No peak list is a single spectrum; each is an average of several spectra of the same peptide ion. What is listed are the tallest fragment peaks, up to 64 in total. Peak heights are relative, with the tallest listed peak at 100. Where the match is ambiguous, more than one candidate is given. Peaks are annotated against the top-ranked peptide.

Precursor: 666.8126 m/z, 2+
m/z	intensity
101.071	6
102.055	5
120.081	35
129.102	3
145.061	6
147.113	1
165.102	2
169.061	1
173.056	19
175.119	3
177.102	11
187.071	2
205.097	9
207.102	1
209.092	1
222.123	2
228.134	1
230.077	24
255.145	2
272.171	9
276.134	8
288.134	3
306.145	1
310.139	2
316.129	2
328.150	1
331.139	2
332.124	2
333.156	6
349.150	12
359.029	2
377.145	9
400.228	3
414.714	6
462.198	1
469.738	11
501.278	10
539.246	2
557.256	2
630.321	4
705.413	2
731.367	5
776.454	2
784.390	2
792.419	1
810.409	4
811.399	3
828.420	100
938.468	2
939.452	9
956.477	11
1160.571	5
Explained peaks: 101.071: Q immonium; 102.055: E immonium; 120.081: F immonium; 145.061: a1; 173.056: b1; 175.119: y1; 177.102: GF-CO internal; 205.097: GF internal; 230.077: b2; 255.145: y2-NH3; 272.171: y2; 276.134: FQ internal; 310.139: PTE-H2O internal; 328.150: PTE internal; 333.156: GFQ internal; 349.150: a3; 377.145: b3; 400.228: y3; 414.714: y7 2+; 469.738: y8-H2O 2+; 501.278: y4; 557.256: PTETQ internal; 630.321: y5; 731.367: y6; 810.409: y7-H2O; 811.399: y7-NH3; 828.420: y7; 938.468: y8-H2O; 939.452: y8-NH3; 956.477: y8; 1160.571: y10
Assignment: (carb)-EGFQPTETQPR, 0.99
PTMs: carbamylation on the N-terminus | Monoisotopic mass: 1331.6106 Da | Intensity explained: 91% | Bonds covered: 10 of 10

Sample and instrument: Organism: Escherichia coli. Dissociation method: HCD.